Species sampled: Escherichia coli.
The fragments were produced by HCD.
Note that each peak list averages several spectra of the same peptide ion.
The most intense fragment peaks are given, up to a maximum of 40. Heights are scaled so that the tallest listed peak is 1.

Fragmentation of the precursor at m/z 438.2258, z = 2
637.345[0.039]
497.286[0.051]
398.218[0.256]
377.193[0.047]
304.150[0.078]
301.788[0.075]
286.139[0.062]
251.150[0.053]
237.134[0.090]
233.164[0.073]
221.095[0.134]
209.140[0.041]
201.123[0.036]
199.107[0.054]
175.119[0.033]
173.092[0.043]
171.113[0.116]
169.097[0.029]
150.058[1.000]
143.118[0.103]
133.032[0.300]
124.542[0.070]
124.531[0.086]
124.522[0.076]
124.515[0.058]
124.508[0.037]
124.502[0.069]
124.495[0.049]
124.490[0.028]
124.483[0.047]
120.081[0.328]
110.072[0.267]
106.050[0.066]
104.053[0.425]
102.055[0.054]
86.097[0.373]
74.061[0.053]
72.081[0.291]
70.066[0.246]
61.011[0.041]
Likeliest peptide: FLHVGTAM, 0.99
Calculated monoisotopic mass: 874.4371 Da; Explained intensity: 65%
Fragment annotation: imm V 72.081; imm T 74.061; imm L/I 86.097; imm M 104.053; imm H 110.072; imm F 120.081; y1+ 150.058; TA internal 173.092; HV-CO internal 209.140; y2+ 221.095; a2+ 233.164; HV internal 237.134; LH internal 251.150; b3+ 398.218; b4+ 497.286; b6-H2O+ 637.345